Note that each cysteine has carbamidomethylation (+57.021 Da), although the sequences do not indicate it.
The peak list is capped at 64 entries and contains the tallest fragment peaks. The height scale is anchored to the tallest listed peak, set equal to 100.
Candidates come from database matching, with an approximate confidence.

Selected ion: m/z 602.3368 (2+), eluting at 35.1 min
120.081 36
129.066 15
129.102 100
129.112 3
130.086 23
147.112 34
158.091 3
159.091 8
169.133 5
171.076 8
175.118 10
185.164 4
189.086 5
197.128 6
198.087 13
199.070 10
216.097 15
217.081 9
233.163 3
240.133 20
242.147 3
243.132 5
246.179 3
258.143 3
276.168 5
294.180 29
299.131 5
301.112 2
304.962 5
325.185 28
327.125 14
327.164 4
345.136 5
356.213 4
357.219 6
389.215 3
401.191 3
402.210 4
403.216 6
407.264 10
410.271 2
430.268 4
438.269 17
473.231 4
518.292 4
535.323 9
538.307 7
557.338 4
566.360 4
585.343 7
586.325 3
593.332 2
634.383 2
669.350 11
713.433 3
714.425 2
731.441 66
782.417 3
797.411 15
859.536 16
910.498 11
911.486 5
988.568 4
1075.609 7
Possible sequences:
* GASEKPVQLFK, secure, 99%
Modifications: none; Elemental formula: C55H90N14O16; Mass error: -5.7 ppm; Matched intensity: 83%; Bond coverage: 9 of 10; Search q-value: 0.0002; Source protein: WD repeat-containing protein 89 (Wdr89, Q9D0R9); Order not shown by the fragments: G1-A2
Peaks accounted for: 120.081 [Imm-F] | 129.066 [b2] | 129.102 [y1-H2O] | 130.086 [y1-NH3] | 147.112 [y1] | 169.133 [internal-PV-CO] | 189.086 [internal-SE-CO] | 197.128 [internal-PV] | 198.087 [b3-H2O] | 199.070 [internal-SE-H2O] | 216.097 [b3] | 217.081 [internal-SE] | 240.133 [internal-EK-H2O] | 242.147 [internal-QL] | 258.143 [internal-EK] | 276.168 [y2-H2O] | 294.180 [y2] | 325.185 [internal-PVQ] | 327.125 [b4-H2O] | 345.136 [b4] | 389.215 [internal-QLF] | 407.264 [y3] | 430.268 [y7 2+] | 438.269 [internal-PVQL] | 473.231 [b5] | 518.292 [y4-NH3] | 535.323 [y4] | 538.307 [y9 2+] | 593.332 [precursor-H2O 2+] | 634.383 [y5] | 669.350 [b7] | 714.425 [y6-NH3] | 731.441 [y6] | 797.411 [b8] | 859.536 [y7] | 910.498 [b9] | 988.568 [y8] | 1075.609 [y9]

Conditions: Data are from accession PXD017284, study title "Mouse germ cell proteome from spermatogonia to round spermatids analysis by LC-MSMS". Taxon: Mus musculus. Recorded for this sample: material: male germ cells; fraction: fraction 3. Enzyme used for proteolysis: trypsin. Note that the data were acquired on Q Exactive HF with HCD fragmentation.